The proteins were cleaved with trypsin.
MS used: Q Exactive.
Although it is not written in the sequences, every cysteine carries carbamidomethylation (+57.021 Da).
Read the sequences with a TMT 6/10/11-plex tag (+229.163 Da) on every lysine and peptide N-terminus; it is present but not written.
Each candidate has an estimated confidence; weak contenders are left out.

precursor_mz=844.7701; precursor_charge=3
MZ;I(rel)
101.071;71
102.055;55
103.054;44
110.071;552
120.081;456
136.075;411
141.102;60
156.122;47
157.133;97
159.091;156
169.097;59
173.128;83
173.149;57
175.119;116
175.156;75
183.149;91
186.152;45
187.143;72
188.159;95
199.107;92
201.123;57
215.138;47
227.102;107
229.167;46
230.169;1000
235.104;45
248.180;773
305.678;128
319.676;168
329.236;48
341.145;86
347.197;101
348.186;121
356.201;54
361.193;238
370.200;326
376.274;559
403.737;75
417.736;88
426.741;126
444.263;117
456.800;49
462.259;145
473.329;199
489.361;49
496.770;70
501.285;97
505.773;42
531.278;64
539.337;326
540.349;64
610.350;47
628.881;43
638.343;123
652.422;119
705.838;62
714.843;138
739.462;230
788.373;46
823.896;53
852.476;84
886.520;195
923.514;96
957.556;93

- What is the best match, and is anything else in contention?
  1. VDGHTLASSN[+0.9840]TDFAFSLYK	0.95

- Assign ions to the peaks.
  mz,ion
110.071,immonium H
120.081,immonium F
136.075,immonium Y
173.128,internal SL-28
187.143,internal TL-28
201.123,internal SL
215.138,internal TL
230.169,whole tag
319.676,b4(2+)
329.236,b1
361.193,b5-18(2+)
370.200,b5(2+)
376.274,y1
417.736,b6-18(2+)
426.741,b6(2+)
444.263,b2
462.259,b7(2+)
496.770,b8-18(2+)
501.285,b3
505.773,b8(2+)
539.337,y2
610.350,a4
638.343,b4
652.422,y3
705.838,b12-18(2+)
714.843,b12(2+)
788.373,b13(2+)
823.896,b14(2+)
852.476,b6
886.520,y5
923.514,b7
957.556,y6

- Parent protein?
  Serpin A3-1 (SERPINA3-1, Q9TTE1), residues 38 to 56; number of other genes with the same peptide: 4.

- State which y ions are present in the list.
  y1, y2, y3, y5 and y6.